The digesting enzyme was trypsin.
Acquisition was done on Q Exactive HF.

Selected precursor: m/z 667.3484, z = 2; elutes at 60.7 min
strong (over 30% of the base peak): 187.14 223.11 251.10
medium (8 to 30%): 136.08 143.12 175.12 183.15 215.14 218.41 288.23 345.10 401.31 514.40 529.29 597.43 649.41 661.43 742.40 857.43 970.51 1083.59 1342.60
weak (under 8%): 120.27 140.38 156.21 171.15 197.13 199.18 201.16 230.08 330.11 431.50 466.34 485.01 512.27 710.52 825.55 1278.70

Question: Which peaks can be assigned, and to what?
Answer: 175.12: y1, 529.29: y4, 742.40: y6, 857.43: y7, 970.51: y8, 1083.59: y9, 251.10: b2, 512.27: y4-NH3, 223.11: a2, 136.08: Imm-Y

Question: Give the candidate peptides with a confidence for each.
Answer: {"SYLLDVNPWAR": "99%"}

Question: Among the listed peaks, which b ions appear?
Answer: b2.

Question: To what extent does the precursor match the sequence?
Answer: The calculated m/z is 667.3486, so the error is -0.3 ppm.